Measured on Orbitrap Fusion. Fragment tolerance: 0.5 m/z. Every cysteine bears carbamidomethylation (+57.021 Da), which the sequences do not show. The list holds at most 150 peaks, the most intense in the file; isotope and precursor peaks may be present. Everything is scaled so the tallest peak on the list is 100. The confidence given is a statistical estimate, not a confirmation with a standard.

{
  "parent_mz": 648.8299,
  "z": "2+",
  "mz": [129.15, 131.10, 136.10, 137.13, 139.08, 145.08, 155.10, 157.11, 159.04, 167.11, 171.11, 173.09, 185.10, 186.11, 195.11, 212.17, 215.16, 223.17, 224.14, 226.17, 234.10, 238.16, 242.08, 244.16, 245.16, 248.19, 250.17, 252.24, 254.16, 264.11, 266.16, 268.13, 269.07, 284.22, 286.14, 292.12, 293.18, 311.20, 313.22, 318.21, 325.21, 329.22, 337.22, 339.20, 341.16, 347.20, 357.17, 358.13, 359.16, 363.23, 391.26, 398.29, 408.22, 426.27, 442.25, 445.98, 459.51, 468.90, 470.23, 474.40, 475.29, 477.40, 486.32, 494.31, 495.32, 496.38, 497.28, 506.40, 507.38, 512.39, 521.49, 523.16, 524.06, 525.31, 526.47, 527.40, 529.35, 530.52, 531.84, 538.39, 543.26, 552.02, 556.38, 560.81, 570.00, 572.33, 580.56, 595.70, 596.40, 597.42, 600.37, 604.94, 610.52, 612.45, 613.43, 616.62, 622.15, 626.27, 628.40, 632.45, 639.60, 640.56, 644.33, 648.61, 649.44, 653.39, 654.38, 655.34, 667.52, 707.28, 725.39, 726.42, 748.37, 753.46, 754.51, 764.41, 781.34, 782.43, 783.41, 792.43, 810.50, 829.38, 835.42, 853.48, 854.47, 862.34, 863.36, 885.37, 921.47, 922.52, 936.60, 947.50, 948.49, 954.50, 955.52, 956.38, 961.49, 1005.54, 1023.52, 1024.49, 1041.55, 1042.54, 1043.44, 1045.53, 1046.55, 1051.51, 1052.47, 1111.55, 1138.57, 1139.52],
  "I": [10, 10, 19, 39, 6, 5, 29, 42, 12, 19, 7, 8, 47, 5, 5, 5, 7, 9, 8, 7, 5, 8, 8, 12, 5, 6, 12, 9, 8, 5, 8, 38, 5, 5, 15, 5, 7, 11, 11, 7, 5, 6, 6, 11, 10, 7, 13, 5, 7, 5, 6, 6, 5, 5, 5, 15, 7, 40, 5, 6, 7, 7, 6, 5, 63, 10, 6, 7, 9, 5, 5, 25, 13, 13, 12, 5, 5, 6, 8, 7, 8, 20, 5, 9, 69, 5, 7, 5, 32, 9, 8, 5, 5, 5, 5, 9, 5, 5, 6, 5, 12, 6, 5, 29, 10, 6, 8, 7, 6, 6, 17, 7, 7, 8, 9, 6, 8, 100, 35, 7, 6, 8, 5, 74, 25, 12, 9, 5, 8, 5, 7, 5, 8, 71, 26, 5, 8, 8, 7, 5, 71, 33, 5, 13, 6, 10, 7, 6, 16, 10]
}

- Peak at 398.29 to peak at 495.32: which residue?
  The spacing of 97.03 matches proline (P), whose residue mass is 97.05.

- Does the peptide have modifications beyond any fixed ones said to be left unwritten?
  Modified: yes (a heavy SILAC label on K14).

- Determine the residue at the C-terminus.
  Residue: lysine (K).

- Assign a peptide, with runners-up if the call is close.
  - ASPSTAGETPSGVK(+8), 99%

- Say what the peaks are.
  a_2+ (131.10), y_1-H2O+ (137.13), y_1+ (155.10), b_2+ (159.04), b_3-H2O+ (238.16), y_2+ (254.16), y_3-H2O+ (293.18), y_3+ (311.20), b_4-H2O+ (325.21), y_4+ (398.29), b_5-H2O+ (426.27), y_5+ (495.32), y_5+ isotope (496.38), y_12++ (570.00), b_7+ (572.33), y_6+ (596.40), y_6+ isotope (597.42), y_7+ (725.39), y_7+ isotope (726.42), y_8-H2O+ (764.41), y_8+ (782.43), y_8+ isotope (783.41), y_9-H2O+ (835.42), y_9+ (853.48), y_9+ isotope (854.47), y_10-H2O+ (936.60), y_10+ (954.50), y_10+ isotope (955.52), y_11-H2O+ (1023.52), y_11+ (1041.55), y_11+ isotope (1042.54), y_12+ (1138.57), y_12+ isotope (1139.52)

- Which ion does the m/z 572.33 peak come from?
  The ion b_7+ gives the peak at m/z 572.33; it corresponds to the first 7 residues (ASPSTAG), charge 1+.